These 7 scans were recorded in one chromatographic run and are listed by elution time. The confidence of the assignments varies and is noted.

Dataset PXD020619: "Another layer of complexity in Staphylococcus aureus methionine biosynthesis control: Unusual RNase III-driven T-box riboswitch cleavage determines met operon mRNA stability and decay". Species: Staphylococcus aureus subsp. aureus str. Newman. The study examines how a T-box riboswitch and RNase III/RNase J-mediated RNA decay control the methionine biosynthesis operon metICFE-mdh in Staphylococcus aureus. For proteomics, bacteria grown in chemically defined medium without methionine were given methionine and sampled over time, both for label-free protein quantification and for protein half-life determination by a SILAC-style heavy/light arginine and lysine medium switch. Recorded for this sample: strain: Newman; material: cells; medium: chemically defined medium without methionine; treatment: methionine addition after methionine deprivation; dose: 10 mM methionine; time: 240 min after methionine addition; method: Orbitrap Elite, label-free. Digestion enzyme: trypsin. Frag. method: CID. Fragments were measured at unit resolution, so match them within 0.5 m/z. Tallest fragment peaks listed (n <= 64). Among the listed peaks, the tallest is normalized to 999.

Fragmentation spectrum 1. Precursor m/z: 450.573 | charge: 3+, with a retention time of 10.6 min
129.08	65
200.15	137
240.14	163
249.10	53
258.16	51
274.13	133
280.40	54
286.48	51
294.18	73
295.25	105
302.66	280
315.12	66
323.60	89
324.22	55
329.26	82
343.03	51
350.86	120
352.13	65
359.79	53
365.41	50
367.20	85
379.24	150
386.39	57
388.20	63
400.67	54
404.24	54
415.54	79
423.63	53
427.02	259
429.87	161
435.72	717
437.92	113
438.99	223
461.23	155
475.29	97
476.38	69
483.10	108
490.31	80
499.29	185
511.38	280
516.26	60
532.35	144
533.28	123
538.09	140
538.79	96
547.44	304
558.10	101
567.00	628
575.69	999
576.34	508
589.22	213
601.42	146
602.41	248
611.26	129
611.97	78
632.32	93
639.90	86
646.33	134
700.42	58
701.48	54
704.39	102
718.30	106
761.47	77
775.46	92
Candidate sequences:
1. [Carbamidomethyl]-AKEFVENAKEK	outside chance, 30%
2. AKE[Carbamidomethyl]FVENAKEK	outside chance, 10%
3. AK[Carbamidomethyl]EFVENAKEK	outside chance, 5%
The site of the modification is ambiguous.
What each peak is (best match):
129.08	65	?
200.15	137	?
240.14	163	b2-NH3 or y6^3+
249.10	53	?
258.16	51	y2-H2O
274.13	133	?
280.40	54	?
286.48	51	?
294.18	73	?
295.25	105	y5^2+
302.66	280	?
315.12	66	?
323.60	89	?
324.22	55	?
329.26	82	?
343.03	51	?
350.86	120	?
352.13	65	?
359.79	53	y6^2+
365.41	50	?
367.20	85	?
379.24	150	?
386.39	57	?
388.20	63	?
400.67	54	?
404.24	54	y3
415.54	79	?
423.63	53	?
427.02	259	?
429.87	161	?
435.72	717	?
437.92	113	?
438.99	223	?
461.23	155	?
475.29	97	y4
476.38	69	?
483.10	108	y8^2+
490.31	80	?
499.29	185	?
511.38	280	?
516.26	60	b4-NH3
532.35	144	?
533.28	123	?
538.09	140	b9^2+
538.79	96	?
547.44	304	y9^2+
558.10	101	?
567.00	628	?
575.69	999	?
576.34	508	?
589.22	213	y5
601.42	146	?
602.41	248	b10^2+ or y10-H2O^2+
611.26	129	y10^2+
611.97	78	?
632.32	93	b5
639.90	86	?
646.33	134	?
700.42	58	?
701.48	54	?
704.39	102	?
718.30	106	y6
761.47	77	b6
775.46	92	?

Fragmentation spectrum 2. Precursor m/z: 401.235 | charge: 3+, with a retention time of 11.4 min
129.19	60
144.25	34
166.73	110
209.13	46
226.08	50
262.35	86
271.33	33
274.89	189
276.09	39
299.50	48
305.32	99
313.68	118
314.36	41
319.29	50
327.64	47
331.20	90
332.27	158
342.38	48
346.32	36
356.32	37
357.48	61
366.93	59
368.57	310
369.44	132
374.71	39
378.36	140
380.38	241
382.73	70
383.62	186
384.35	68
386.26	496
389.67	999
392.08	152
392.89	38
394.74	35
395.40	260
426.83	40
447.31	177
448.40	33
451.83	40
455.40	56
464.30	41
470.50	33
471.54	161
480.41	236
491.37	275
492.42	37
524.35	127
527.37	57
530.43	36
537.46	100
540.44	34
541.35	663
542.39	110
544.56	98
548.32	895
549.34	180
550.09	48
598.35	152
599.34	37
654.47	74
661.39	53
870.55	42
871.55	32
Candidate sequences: no peptide assigned

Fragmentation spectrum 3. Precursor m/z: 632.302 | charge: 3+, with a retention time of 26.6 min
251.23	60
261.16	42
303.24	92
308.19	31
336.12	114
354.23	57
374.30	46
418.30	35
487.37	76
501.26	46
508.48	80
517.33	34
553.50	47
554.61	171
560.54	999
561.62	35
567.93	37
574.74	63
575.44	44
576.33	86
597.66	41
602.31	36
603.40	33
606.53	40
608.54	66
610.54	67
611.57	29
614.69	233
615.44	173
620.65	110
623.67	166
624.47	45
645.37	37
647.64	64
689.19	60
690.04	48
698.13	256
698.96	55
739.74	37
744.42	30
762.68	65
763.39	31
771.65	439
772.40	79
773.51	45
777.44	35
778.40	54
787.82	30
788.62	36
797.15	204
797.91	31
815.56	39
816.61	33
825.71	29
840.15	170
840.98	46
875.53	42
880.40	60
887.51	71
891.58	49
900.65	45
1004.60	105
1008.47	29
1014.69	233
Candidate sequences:
1. SEHFTYDKNQQVN[Deamidated]GVK	secure, 99%
Modifications: deamidation on N13; Chemical formula: C82H123N23O29; Calculated mass: 1893.8857 Da; Intensity explained: 47%; Residues whose order the peaks leave open: S1-E2, Y6-D7, N9-Q10, G14-K16
What each peak is:
251.23	60	?
261.16	42	?
303.24	92	y3
308.19	31	?
336.12	114	b3-H2O
354.23	57	b3
374.30	46	?
418.30	35	y4
487.37	76	?
501.26	46	b4
508.48	80	y9^2+
517.33	34	y5
553.50	47	?
554.61	171	?
560.54	999	y14^3+
561.62	35	?
567.93	37	?
574.74	63	?
575.44	44	?
576.33	86	?
597.66	41	?
602.31	36	b5
603.40	33	?
606.53	40	?
608.54	66	?
610.54	67	?
611.57	29	?
614.69	233	?
615.44	173	?
620.65	110	?
623.67	166	?
624.47	45	?
645.37	37	y6
647.64	64	?
689.19	60	?
690.04	48	?
698.13	256	y12^2+
698.96	55	?
739.74	37	?
744.42	30	?
762.68	65	?
763.39	31	?
771.65	439	y13^2+
772.40	79	?
773.51	45	?
777.44	35	?
778.40	54	?
787.82	30	?
788.62	36	?
797.15	204	b13^2+
797.91	31	?
815.56	39	?
816.61	33	?
825.71	29	?
840.15	170	y14^2+
840.98	46	?
875.53	42	?
880.40	60	b7
887.51	71	y8
891.58	49	?
900.65	45	?
1004.60	105	?
1008.47	29	b8
1014.69	233	?

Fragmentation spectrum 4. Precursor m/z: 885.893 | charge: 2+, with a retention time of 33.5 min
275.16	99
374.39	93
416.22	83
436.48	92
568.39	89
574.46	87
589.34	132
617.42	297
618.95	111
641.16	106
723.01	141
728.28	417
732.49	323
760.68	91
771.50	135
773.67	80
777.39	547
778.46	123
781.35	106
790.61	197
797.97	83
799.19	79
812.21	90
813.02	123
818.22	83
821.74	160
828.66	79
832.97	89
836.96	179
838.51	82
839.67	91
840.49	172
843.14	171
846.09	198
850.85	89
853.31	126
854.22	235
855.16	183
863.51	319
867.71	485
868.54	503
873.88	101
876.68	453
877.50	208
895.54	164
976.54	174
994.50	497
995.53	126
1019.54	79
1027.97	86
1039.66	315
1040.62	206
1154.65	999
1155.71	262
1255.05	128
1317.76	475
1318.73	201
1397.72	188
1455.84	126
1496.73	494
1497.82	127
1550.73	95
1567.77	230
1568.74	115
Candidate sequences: none found

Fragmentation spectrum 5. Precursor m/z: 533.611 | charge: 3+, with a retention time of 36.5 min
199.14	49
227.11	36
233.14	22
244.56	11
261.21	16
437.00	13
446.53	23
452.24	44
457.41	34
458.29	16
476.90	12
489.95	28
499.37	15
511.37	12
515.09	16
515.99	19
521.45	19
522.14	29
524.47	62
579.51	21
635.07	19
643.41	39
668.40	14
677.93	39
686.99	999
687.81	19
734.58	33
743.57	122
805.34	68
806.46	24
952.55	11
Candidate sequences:
1. ILSQEDYFDK[Carbamidomethyl]KR	outside chance, 35%
2. ILSQEDYFDKK[Carbamidomethyl]R	outside chance, 35%
The site of the modification is ambiguous.
What each peak is (best match):
199.14	49	a2
227.11	36	b2
233.14	22	?
244.56	11	?
261.21	16	?
437.00	13	?
446.53	23	?
452.24	44	?
457.41	34	y6^2+
458.29	16	?
476.90	12	?
489.95	28	?
499.37	15	?
511.37	12	?
515.09	16	?
515.99	19	?
521.45	19	?
522.14	29	?
524.47	62	?
579.51	21	y8^2+
635.07	19	?
643.41	39	y9^2+
668.40	14	?
677.93	39	y10-H2O^2+
686.99	999	y10^2+
687.81	19	?
734.58	33	y11-H2O^2+
743.57	122	y11^2+
805.34	68	?
806.46	24	?
952.55	11	?

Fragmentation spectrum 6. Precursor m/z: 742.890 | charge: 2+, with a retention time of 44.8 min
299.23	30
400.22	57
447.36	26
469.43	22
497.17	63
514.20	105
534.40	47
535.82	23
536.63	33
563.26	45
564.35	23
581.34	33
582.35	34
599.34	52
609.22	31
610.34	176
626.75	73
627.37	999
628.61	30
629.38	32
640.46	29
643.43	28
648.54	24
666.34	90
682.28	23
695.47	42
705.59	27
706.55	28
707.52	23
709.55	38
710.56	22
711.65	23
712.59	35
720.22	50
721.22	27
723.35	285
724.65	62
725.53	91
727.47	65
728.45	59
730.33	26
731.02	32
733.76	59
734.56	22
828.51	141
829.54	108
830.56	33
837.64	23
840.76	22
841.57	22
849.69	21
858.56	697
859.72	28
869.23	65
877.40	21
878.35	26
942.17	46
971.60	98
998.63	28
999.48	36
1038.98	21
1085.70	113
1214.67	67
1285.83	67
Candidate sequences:
1. [Carbamidomethyl]-AAAENIIPNSTGAAK	favoured, 65%
What each peak is:
299.23	30	?
400.22	57	b4
447.36	26	y5
469.43	22	?
497.17	63	b5-NH3
514.20	105	b5
534.40	47	y6
535.82	23	?
536.63	33	?
563.26	45	?
564.35	23	?
581.34	33	?
582.35	34	?
599.34	52	a6
609.22	31	?
610.34	176	b6-NH3
626.75	73	?
627.37	999	b6
628.61	30	?
629.38	32	?
640.46	29	?
643.43	28	y13^2+
648.54	24	y7
666.34	90	?
682.28	23	?
695.47	42	?
705.59	27	?
706.55	28	?
707.52	23	?
709.55	38	?
710.56	22	?
711.65	23	?
712.59	35	?
720.22	50	?
721.22	27	?
723.35	285	b7-NH3
724.65	62	?
725.53	91	?
727.47	65	y8-H2O
728.45	59	?
730.33	26	?
731.02	32	?
733.76	59	?
734.56	22	?
828.51	141	?
829.54	108	?
830.56	33	?
837.64	23	b8
840.76	22	?
841.57	22	y9-NH3
849.69	21	?
858.56	697	y9
859.72	28	y9 13C
869.23	65	?
877.40	21	?
878.35	26	?
942.17	46	?
971.60	98	y10
998.63	28	?
999.48	36	?
1038.98	21	?
1085.70	113	y11
1214.67	67	y12
1285.83	67	y13

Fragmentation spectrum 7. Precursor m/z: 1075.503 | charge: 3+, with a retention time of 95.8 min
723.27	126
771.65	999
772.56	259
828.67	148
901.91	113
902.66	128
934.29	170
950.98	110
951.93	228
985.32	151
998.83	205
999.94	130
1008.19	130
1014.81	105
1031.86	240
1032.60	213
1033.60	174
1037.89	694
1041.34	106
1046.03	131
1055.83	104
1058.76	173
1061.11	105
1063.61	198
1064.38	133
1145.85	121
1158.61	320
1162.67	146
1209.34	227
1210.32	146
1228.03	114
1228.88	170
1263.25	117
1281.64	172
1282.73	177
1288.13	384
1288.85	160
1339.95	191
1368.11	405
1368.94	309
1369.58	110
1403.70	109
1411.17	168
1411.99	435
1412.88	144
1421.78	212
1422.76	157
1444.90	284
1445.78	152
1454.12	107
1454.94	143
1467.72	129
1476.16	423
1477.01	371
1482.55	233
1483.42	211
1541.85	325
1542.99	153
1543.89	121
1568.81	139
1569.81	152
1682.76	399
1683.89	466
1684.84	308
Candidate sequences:
1. IC[Carbamidomethyl]ESC[Carbamidomethyl]GTTYHLVFNPPK[Carboxymethyl]VEGIC[Carbamidomethyl]DIDGGK	uncertain, 40%
What each peak is:
723.27	126	?
771.65	999	y14^2+
772.56	259	?
828.67	148	?
901.91	113	?
902.66	128	y16^2+
934.29	170	?
950.98	110	?
951.93	228	y17^2+
985.32	151	?
998.83	205	?
999.94	130	?
1008.19	130	?
1014.81	105	?
1031.86	240	?
1032.60	213	?
1033.60	174	?
1037.89	694	y27^3+
1041.34	106	?
1046.03	131	?
1055.83	104	?
1058.76	173	?
1061.11	105	?
1063.61	198	y10
1064.38	133	?
1145.85	121	?
1158.61	320	y20^2+
1162.67	146	y11
1209.34	227	y21^2+ or b10
1210.32	146	?
1228.03	114	?
1228.88	170	?
1263.25	117	?
1281.64	172	?
1282.73	177	?
1288.13	384	y23^2+
1288.85	160	?
1339.95	191	?
1368.11	405	y24^2+
1368.94	309	?
1369.58	110	?
1403.70	109	b12-H2O
1411.17	168	?
1411.99	435	y25^2+
1412.88	144	?
1421.78	212	b12
1422.76	157	b12 13C
1444.90	284	?
1445.78	152	?
1454.12	107	?
1454.94	143	?
1467.72	129	?
1476.16	423	y26^2+
1477.01	371	?
1482.55	233	?
1483.42	211	?
1541.85	325	?
1542.99	153	?
1543.89	121	?
1568.81	139	b13
1569.81	152	b13 13C
1682.76	399	b14
1683.89	466	b14 13C
1684.84	308	?